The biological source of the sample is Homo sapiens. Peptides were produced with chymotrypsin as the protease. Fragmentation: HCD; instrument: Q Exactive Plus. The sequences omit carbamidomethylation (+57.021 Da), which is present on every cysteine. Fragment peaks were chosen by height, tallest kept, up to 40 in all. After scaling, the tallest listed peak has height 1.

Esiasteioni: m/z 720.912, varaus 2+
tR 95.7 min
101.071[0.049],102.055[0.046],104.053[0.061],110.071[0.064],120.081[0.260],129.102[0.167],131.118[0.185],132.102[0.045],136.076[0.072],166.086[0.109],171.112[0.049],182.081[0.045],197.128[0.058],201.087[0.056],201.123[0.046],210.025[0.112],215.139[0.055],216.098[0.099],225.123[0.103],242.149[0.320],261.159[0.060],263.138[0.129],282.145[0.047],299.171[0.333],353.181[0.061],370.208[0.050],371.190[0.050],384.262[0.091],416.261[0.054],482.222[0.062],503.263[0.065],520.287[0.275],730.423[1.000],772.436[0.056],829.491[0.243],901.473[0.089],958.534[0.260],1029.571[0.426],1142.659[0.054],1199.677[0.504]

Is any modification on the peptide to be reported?
No.

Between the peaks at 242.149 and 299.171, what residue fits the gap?
Taking the difference yields 57.022, in agreement with glycine (G), residue mass 57.021.

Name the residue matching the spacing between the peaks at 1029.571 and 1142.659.
Here the gap is 113.088, a match for leucine or isoleucine (L/I) with its residue mass of 113.084.

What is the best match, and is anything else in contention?
LQGLAEVPIPTRF
Conf.: very strong, 99%
Runners-up: none close

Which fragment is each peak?
- imm(Q), 101.071
- imm(E), 102.055
- imm(F), 120.081
- y1, 166.086
- internal-GL, 171.112
- internal-VP, 197.128
- internal-AE, 201.087
- b2-NH3, 225.123
- b2, 242.149
- b3-NH3, 282.145
- b3, 299.171
- internal-QGLA, 370.208
- internal-GLAE, 371.190
- y4-NH3, 503.263
- y4, 520.287
- y6, 730.423
- y7, 829.491
- y8, 958.534
- y9, 1029.571
- y10, 1142.659
- y11, 1199.677

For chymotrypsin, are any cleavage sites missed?
Missed cleavages: 2; C-terminal to L1 and L4.

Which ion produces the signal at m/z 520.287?
The peak at m/z 520.287 is the ion y4, which here means the last 4 residues (PTRF), charge 1+.

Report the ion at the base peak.
The signal at m/z 730.423 is annotated y6: the last 6 residues (PIPTRF), charge 1+.

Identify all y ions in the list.
y1, y4, y6, y7, y8, y9, y10 and y11.